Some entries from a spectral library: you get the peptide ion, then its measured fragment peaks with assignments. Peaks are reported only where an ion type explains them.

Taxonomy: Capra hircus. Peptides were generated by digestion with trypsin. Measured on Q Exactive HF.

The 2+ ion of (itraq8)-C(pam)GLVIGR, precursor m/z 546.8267
{112.0870, 34.2} R-NH3 immonium
{158.0931, 28.3} y1-NH3
{175.1192, 100.0} y1
{215.1145, 41.3} y2-NH3
{232.1408, 33.2} y2
{270.1823, 18.1} internal GLV
{305.2119, 13.4} cleaved tag
{328.1997, 40.3} y3-NH3
{345.2251, 43.4} y3
{427.2690, 8.5} y4-NH3
{444.2948, 31.5} y4
{451.2629, 20.5} a1
{479.2552, 32.8} b1
{536.2757, 56.2} b2
{557.3799, 15.3} y5
{614.4005, 83.7} y6
{621.3720, 24.7} a3
{649.3603, 90.1} b3
{720.4373, 11.7} a4
{748.4307, 59.8} b4
Probability: 0.90

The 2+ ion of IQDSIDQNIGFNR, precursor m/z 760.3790
{101.0710, 16.6} Q immonium
{112.0868, 9.5} R-NH3 immonium
{158.0931, 10.7} y1-NH3
{175.1190, 44.4} y1
{200.1383, 6.3} internal NI-CO
{203.0675, 5.5} internal DS
{205.0977, 5.9} internal GF
{216.0984, 6.1} internal QD-CO
{225.1237, 28.1} b2-NH3
{228.1349, 5.6} internal NI
{242.1502, 49.3} b2
{243.1088, 11.5} internal QN
{244.0932, 61.4} internal QD
{272.1359, 26.1} y2-NH3
{289.1616, 19.9} y2
{298.1400, 13.7} internal DSI-H2O
{313.1141, 25.6} internal QDS-H2O
{316.1513, 7.9} internal DSI
{331.1249, 15.8} internal QDS
{339.1671, 5.6} b3-H2O
{340.1507, 5.5} b3-NH3
{357.1773, 20.6} b3
{358.1364, 17.1} internal DQN
{419.2064, 5.9} y3-NH3
{426.1990, 20.9} b4-H2O
{427.1833, 6.0} b4-NH3
{436.2350, 10.4} y3
{444.2104, 8.4} b4
{471.2188, 8.2} internal IDQN
{476.2271, 15.3} y4-NH3
{493.2527, 73.3} y4
{589.3062, 6.5} y5-NH3
{606.3364, 26.5} y5
{703.3491, 15.2} y6-NH3
{720.3781, 34.1} y6
{831.4113, 33.1} y7-NH3
{848.4382, 100.0} y7
{946.4410, 11.9} y8-NH3
{963.4647, 80.4} y8
{1076.5477, 21.5} y9
{1163.5815, 51.4} y10
{1260.5953, 6.4} y11-H2O
{1261.5850, 9.8} y11-NH3
{1278.6104, 66.4} y11
{1389.6512, 9.7} y12-NH3
Probability: 0.99